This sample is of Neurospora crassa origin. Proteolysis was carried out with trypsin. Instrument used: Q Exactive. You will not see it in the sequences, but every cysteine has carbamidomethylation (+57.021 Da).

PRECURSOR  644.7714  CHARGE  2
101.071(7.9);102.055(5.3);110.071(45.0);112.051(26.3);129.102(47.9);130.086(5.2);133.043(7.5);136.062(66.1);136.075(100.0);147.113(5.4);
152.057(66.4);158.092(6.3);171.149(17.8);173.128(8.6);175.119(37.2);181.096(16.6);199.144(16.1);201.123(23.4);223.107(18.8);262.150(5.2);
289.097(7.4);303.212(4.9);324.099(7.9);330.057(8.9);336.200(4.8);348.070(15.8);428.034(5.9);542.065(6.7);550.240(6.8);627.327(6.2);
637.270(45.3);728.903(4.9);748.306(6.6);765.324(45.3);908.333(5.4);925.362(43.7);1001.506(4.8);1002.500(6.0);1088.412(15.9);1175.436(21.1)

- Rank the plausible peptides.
  ISYCQSCQSR, probability 99%

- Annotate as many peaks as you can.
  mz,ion
136.075,imm(Y)
637.270,y5
765.324,y6
925.362,y7
175.119,y1
201.123,b2
1175.436,y9
1088.412,y8
173.128,a2
324.099,YC internal
101.071,imm(Q)
133.043,imm(C(cam))
289.097,CQ internal
550.240,y4
748.306,y6-NH3
158.092,y1-NH3
908.333,y7-NH3
262.150,y2

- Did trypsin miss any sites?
  None present.